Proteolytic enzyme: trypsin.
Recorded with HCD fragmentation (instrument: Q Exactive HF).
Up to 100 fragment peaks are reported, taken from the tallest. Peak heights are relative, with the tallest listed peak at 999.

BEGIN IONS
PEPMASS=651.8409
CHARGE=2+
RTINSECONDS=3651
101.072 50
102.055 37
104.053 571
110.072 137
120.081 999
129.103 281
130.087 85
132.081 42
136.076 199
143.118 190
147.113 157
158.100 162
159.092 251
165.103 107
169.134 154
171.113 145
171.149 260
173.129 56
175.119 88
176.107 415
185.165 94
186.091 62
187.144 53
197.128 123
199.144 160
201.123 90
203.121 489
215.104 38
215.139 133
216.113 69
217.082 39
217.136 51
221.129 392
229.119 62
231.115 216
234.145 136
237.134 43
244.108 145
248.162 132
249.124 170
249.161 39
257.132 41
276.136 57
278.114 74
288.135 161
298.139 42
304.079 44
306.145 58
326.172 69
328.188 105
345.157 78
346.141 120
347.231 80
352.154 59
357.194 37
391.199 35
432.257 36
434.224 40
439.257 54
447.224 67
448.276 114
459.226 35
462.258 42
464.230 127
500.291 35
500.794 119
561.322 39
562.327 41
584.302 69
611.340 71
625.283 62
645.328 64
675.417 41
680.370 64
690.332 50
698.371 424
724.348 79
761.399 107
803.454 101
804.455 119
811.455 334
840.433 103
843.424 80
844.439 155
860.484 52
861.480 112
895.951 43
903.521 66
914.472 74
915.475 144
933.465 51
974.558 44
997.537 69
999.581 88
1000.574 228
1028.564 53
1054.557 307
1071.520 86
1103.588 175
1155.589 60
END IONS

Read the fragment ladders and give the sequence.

The precursor has m/z 651.8409 and charge 2+, which gives a neutral mass of 1301.667 Da.

y ions read from the C-terminal end; the starting point is water plus a proton (19.018):
y1 147.113: +128.095 = K
y2 234.145: +87.032 = S
y3 347.231: +113.086 = L/I
y4 448.276: +101.045 = T
y5 611.340: +163.064 = Y
y6 698.371: +87.031 = S
y7 811.455: +113.084 = L/I
y8 997.537: +186.082 = W
y9 1054.557: +57.020 = G
Going from the last y ion to the whole peptide (MH+): 248.12 = a gap that may be F + T (this step gives no order)

In the b series, reading runs from the N-terminus and begins at a proton (1.007):
b2 249.124: +248.117 = a gap that may be F + T (this step gives no order)
b3 306.145: +57.021 = G

So far the sequence reads [248.117]GWLSYTLSK, with masses in place of the unread parts. Mass does not tell L from I, so L stands for either.

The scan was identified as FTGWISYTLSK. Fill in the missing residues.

FT accounts for the 248.117 gap (calc. 248.116).
Total: 1301.666 Da calculated, 1301.667 Da from the precursor.

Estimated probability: 99%
Matched peaks:
y1: 147.113
y2: 234.145
y3: 347.231
y4: 448.276
y5: 611.340
y6: 698.371
y7: 811.455
y8: 997.537
y9: 1054.557
b2: 249.124
b3: 306.145
y1-H2O: 129.103
y1-NH3: 130.087
b2-H2O: 231.115
b3-H2O: 288.135
a2: 221.129
int(TGW): 345.157
int(GWI): 357.194
immonium F: 120.081
immonium Y: 136.076
immonium W: 159.092